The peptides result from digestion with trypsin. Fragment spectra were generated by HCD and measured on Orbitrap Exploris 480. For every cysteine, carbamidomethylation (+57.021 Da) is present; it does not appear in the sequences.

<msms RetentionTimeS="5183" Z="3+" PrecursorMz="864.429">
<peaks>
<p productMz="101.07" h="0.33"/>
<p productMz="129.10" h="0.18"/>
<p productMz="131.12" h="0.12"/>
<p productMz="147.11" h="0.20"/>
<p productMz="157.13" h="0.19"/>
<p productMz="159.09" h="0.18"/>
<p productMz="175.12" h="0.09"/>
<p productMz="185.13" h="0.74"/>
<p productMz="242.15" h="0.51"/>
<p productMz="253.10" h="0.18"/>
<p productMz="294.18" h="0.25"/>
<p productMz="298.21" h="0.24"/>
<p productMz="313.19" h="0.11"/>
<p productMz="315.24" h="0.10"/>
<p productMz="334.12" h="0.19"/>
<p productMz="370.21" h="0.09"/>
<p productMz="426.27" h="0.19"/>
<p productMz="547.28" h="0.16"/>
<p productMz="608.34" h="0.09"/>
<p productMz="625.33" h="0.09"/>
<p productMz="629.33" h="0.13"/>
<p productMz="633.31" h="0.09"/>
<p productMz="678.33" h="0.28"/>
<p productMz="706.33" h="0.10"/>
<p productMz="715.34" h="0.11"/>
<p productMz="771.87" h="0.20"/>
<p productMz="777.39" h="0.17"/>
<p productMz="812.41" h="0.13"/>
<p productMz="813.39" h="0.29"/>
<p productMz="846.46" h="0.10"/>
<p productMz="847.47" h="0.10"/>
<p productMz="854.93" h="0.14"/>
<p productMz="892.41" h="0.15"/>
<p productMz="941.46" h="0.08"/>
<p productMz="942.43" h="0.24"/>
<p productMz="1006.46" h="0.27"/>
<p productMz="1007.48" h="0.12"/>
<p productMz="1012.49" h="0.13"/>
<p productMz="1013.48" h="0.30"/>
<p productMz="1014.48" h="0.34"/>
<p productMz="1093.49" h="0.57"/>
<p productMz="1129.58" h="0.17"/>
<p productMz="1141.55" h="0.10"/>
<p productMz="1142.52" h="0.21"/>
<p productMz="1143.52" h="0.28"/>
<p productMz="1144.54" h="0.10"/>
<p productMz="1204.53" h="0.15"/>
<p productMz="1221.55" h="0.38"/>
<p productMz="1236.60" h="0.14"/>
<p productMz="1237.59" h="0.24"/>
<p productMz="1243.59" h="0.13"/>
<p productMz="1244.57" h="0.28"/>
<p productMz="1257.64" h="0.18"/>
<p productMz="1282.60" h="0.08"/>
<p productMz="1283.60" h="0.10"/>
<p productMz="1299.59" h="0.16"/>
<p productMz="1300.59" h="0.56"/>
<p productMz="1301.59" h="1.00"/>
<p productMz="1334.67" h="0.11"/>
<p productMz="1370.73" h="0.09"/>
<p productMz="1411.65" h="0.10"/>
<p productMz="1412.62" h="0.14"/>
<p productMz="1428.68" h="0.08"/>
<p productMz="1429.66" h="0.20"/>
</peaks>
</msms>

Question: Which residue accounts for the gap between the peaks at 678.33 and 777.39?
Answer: Difference 99.06, in line with valine (V) (residue mass 99.07).

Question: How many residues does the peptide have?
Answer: It contains 23 residues.

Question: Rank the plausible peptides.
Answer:
- WM[Oxidation]SLVKPAAEQIQSNDVMTAAER [0.99]

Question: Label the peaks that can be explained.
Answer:
  175.12 y1
  547.28 y5
  678.33 y6
  777.39 y7
  892.41 y8
  1006.46 y9
  1093.49 y10
  1221.55 y11
  334.12 b2
  633.31 b5
  1129.58 b10
  1257.64 b11
  1370.73 b12
  1144.54 b21^2
  1204.53 y11-17
  1014.48 b18-17^2
  370.21 internal QIQ
  101.07 imm(Q)
  159.09 imm(W)
Probably mixed in: IALQGTEAEGM[Oxidation]SNLFK, 2+, precursor 862.93. Ions: y1 147.11, b2 185.13, y2 294.18, b3 298.21, b4 426.27, y5 608.34, y12 1299.59